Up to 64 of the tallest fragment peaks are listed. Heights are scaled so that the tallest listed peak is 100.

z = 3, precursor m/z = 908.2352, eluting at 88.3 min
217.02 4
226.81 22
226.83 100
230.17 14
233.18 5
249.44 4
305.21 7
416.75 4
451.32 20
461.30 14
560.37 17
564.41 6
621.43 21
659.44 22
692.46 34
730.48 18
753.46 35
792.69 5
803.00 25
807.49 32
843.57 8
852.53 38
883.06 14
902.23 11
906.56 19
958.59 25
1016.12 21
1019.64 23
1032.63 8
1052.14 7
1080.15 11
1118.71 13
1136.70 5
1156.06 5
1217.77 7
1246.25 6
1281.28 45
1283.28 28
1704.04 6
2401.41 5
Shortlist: {"[TMTpro]-GVVVAIDK[TMTpro]DVVLVDAGLK[TMTpro]": 0.99}
PTMs: a TMTpro tag on the N-terminus, a TMTpro tag on K8 and a TMTpro tag on K18
Formula: C106[13C]21H219N23[15N]6O34
Calculated monoisotopic mass: 2721.6826 Da
Backbone bonds with an ion: 15 of 17
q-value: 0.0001
Measured neutral mass: 2721.684 Da
Order not fixed by the main ion series: G1-V2, K8-D9
Annotation: tag ion (305.21), y1 (451.32), b2 (461.30), b3 (560.37), y2 (564.41), y3 (621.43), b4 (659.44), y4 (692.46), b5 (730.48), b9^2+ (753.46), b10^2+ (803.00), y5 (807.49), b6 (843.57), b11^2+ (852.53), y11^2+ (883.06), precursor-18^3+ (902.23), y6 (906.56), b7 (958.59), b14^2+ (1016.12), y7 (1019.64), y14^2+ (1032.63), b16^2+ (1080.15), y8 (1118.71), b17^2+ (1136.70), y9 (1217.77), b11 (1704.04)

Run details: Enzymatic digestion was performed using trypsin. The experiment used Orbitrap Fusion Lumos as its mass spectrometer.